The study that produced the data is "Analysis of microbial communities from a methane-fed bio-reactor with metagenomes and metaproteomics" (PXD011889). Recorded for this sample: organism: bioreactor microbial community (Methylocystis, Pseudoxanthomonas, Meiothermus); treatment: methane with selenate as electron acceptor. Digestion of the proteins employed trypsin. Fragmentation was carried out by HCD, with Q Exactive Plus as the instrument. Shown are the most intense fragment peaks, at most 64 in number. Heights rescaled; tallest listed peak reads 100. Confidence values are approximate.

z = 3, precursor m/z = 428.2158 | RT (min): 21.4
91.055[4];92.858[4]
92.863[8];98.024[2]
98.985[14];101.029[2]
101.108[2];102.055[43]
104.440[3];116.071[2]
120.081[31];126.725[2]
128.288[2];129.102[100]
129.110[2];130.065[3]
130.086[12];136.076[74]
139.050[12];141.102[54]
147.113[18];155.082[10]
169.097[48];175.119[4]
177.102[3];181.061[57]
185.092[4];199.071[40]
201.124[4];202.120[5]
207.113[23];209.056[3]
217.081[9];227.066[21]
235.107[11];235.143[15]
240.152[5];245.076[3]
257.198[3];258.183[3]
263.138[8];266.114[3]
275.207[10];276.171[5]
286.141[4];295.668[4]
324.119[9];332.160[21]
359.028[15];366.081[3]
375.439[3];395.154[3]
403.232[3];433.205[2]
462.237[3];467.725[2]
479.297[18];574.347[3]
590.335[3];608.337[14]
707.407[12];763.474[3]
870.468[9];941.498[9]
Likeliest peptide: EDPAYVEGFKK
Posterior probability: 0.99
Molecular formula: C59H87N13O19
Calculated mass: 1281.6241 Da
Mass error: +1.1 ppm
Explained intensity: 53%
Protein match: C-type cytochrome (F7D13_15310, A0ABX6EN27)
Measured neutral mass: 1281.626 Da
Order taken from the database: E1-D2, G8-F9
Annotation: y(1) at 147.113, y(2) at 275.207, y(4) at 479.297, y(4) 2+ at 240.152, y(5) at 608.337, y(6) at 707.407, y(7) at 870.468, y(8) at 941.498, b(2) at 245.076, y(1)-H2O at 129.102, y(1)-NH3 at 130.086, y(2)-H2O at 257.198, y(2)-NH3 at 258.183, y(5)-H2O 2+ at 295.668, b(2)-H2O at 227.066, b(3)-H2O at 324.119, b(4)-H2O at 395.154, a(1) at 102.055, a(2) at 217.081, internal-VEG at 286.141, internal-PAY at 332.160, internal-VEGF at 433.205, internal-EGFK at 462.237, imm(K) at 101.108, imm(F) at 120.081, imm(Y) at 136.076